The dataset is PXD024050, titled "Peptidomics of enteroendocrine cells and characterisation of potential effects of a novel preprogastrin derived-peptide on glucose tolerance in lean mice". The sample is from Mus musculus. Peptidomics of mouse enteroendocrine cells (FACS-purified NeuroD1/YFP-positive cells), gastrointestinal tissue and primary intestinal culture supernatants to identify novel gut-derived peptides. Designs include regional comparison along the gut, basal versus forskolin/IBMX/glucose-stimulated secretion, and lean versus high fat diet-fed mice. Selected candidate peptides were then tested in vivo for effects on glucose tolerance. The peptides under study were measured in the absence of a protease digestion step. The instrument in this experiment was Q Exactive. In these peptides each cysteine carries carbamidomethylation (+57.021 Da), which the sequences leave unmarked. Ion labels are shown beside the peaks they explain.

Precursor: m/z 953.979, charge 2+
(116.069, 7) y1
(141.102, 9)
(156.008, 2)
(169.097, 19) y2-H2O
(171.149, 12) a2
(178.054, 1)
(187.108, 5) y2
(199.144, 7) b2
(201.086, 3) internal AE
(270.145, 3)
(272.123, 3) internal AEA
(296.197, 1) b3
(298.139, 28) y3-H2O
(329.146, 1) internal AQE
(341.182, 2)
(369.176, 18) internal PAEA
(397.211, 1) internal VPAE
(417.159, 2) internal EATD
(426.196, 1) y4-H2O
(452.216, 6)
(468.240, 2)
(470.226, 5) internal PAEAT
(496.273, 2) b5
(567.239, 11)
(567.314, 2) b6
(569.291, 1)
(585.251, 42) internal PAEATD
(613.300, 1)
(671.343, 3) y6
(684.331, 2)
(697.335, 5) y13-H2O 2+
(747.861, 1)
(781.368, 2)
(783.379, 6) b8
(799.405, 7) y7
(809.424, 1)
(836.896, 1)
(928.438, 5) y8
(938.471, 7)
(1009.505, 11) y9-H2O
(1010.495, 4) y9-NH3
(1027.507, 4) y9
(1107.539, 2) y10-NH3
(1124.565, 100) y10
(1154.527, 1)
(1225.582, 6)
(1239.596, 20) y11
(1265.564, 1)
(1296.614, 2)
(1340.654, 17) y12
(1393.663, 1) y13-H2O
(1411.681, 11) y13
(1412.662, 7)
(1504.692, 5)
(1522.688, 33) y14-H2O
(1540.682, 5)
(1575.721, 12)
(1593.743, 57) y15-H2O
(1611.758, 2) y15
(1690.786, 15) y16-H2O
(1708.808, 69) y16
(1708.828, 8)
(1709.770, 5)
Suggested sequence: VVPAEATDPVEQRAQEAP
Conf.: 0.99
Explained intensity: 83%; Bond coverage: 12 of 17; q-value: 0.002; Neutral mass: 1905.943 Da; Residues the ladder does not order: A4-E5, R13-E16